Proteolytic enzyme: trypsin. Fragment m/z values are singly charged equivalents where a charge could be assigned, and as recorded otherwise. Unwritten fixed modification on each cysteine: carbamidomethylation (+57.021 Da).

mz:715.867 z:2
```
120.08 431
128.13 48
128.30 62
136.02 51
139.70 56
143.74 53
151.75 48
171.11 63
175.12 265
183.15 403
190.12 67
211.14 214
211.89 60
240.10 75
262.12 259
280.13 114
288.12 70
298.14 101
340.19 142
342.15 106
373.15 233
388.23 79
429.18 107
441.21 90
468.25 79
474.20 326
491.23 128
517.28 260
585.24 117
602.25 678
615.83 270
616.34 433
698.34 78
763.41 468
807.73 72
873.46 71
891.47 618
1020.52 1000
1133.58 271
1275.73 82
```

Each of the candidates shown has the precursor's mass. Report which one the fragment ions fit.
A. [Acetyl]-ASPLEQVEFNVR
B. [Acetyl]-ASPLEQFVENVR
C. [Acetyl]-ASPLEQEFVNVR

The answer is [Acetyl]-ASPLEQFVENVR, option B. b and y ions matched in the spectrum: 8 for A, 10 for B and 8 for C.

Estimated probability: 0.99
Assigned peaks: 1020.52 is y(8); 891.47 is y(7); 763.41 is y(6); 616.34 is y(5); 120.08 is imm F; 183.15 is int PL-CO; 1133.58 is y(9); 615.83 is y(10)^2+; 175.12 is y(1); 517.28 is y(4); 211.14 is int PL; 340.19 is int PLE; 280.13 is b(3)-H2O; 298.14 is b(3); 468.25 is int PLEQ; 388.23 is y(3); 873.46 is y(7)-H2O